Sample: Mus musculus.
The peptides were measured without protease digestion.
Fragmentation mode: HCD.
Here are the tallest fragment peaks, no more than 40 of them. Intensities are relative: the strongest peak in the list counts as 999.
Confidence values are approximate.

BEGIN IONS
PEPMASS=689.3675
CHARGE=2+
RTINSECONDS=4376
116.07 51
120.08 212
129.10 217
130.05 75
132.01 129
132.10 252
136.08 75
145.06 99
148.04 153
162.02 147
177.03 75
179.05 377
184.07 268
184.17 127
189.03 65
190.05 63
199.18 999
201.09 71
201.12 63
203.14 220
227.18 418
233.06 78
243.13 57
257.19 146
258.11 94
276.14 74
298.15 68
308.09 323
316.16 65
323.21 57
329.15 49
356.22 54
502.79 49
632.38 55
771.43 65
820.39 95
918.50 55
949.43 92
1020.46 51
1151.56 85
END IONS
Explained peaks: 132.10 y1 +L; 203.14 y2 +A; 1151.56 y10; 227.18 b2 +LI; 356.22 b3 +E; 771.43 b7; 918.50 b8 +F; 199.18 a2; 201.09 EA internal; 243.13 IE internal; 258.11 QE internal; 276.14 FQ internal; 329.15 QEA internal; 120.08 imm. F
Best candidate: LIESKEAFQEAL (prob. 99%)
Mods: none; Theoretical neutral mass: 1376.7187 Da; Error: +1.2 ppm; Share of listed intensity explained: 47%; Bond coverage: 6 of 11; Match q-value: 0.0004; Stretches of unproven order: S4-A7, Q9-E10